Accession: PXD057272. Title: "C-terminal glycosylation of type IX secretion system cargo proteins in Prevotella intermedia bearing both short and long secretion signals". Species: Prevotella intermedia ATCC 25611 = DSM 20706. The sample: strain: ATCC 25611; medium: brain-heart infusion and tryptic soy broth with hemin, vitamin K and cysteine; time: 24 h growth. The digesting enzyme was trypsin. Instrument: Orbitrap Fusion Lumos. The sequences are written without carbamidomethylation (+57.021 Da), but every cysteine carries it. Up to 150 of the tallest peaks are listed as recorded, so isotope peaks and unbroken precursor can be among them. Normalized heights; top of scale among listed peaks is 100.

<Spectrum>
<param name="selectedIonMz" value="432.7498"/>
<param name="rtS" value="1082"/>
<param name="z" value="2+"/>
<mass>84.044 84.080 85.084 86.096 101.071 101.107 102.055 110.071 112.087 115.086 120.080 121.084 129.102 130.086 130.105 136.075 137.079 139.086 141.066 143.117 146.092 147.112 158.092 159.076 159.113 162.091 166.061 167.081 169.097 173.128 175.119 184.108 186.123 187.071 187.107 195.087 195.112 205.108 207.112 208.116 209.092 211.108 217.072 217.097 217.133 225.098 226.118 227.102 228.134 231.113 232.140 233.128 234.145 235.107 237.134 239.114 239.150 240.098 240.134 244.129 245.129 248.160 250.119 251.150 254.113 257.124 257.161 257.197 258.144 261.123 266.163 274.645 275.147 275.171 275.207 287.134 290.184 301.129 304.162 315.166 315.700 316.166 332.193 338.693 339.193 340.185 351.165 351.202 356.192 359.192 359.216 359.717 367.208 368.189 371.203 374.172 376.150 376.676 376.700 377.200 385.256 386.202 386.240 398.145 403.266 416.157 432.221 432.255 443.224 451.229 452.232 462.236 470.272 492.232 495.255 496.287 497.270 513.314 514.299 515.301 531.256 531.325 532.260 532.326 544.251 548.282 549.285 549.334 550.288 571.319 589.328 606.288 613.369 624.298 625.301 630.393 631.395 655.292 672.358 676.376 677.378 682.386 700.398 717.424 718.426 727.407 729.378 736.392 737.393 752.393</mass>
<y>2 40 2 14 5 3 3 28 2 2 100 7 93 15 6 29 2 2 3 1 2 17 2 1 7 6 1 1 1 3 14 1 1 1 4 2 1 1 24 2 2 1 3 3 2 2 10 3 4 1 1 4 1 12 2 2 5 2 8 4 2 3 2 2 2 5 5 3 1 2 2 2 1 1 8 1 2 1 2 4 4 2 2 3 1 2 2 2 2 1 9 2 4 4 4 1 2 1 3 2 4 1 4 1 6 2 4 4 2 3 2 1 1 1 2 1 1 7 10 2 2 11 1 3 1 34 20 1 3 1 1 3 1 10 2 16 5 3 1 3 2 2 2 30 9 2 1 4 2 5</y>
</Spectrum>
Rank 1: FSVQQKK
Confidence: confident, 99%
Modifications: none
Calculated mass: 863.4865 Da
Error: -1.7 ppm
Bond coverage: 6 of 6
Precursor neutral mass: 863.485 Da
Annotation: {"147.112": "y1", "275.207": "y2", "403.266": "y3", "531.325": "y4", "266.163": "y4^2", "630.393": "y5", "315.700": "y5^2", "717.424": "y6", "359.216": "y6^2", "235.107": "b2", "462.236": "b4", "129.102": "y1-H2O", "130.086": "y1-NH3", "257.197": "y2-H2O", "385.256": "y3-H2O", "386.240": "y3-NH3", "513.314": "y4-H2O", "514.299": "y4-NH3", "613.369": "y5-NH3", "700.398": "y6-NH3", "217.097": "b2-H2O", "207.112": "a2", "356.192": "int. VQQ", "443.224": "int. SVQQ", "84.044": "imm Q-NH3", "84.080": "imm K-NH3", "101.071": "imm Q", "101.107": "imm K", "120.080": "imm F", "85.084": "imm K-NH3 iso1", "121.084": "imm F iso1", "130.105": "y1-H2O iso1", "208.116": "a2 iso1", "359.717": "y6^2 iso1", "515.301": "y4-NH3 iso1", "532.326": "y4 iso1", "631.395": "y5 iso1", "718.426": "y6 iso1"}
Looks chimeric with: ADKPFER (2+), giving y1 175.119, b2 187.071, y2 304.162, b3 315.166, y3 451.229, y4 548.282, y5 676.376